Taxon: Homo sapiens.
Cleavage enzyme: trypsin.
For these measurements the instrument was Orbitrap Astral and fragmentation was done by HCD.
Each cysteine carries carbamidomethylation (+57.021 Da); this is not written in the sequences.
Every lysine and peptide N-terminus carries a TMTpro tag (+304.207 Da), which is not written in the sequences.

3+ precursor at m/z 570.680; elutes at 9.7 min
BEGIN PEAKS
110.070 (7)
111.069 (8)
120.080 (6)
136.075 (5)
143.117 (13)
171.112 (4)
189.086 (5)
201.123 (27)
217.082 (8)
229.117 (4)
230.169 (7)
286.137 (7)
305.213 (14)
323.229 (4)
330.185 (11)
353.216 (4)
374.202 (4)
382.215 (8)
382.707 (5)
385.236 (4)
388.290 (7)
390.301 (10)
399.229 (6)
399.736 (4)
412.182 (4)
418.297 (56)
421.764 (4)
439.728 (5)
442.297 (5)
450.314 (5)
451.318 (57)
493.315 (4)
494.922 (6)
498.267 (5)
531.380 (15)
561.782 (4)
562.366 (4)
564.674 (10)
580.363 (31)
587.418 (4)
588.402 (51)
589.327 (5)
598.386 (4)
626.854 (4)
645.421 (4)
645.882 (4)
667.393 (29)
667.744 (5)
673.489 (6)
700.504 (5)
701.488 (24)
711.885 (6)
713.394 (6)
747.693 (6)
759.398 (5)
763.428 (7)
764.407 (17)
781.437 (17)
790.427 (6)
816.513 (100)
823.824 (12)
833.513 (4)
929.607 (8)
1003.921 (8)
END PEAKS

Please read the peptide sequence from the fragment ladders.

Precursor m/z = 570.680, charge = 3+, neutral mass = 1709.018 Da.

We read the y series from the C-terminus, starting from water plus a proton (19.018):
y1 451.318: +432.300 = K(+304.21)
y2 580.363: +129.045 = E
y3 667.393: +87.030 = S
y4 781.437: +114.044 = N
MH+ exceeds the last y ion by 928.59, corresponding to a gap that this step does not resolve

The b ions, taken from the N-terminus, build up from a proton (1.007):
b1 418.297: +417.290 = L/I with the terminal +304.21
b2 531.380: +113.083 = L/I
b3 588.402: +57.022 = G
b4 701.488: +113.086 = L/I
b5 816.513: +115.025 = D
b6 929.607: +113.094 = L/I

Match = IIGIDINSEK, mass (calc.) = 1709.022 Da. Telling L from I takes more than these masses.

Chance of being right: 0.99
Identified fragments:
ion	m/z
internal-IG-CO	143.117
internal-IG	171.112
internal-SE-CO	189.086
internal-ID-CO	201.123
internal-SE	217.082
internal-ID	229.117
internal-GID	286.137
cleaved tag	305.213
y4-H2O++	382.215
y4-NH3++	382.707
a1	390.301
b1	418.297
y1	451.318
b2	531.380
precursor-H2O+++	564.674
y2	580.363
b3	588.402
y3	667.393
a4	673.489
b4	701.488
y4-H2O	763.428
y4-NH3	764.407
y4	781.437
b5	816.513
b6	929.607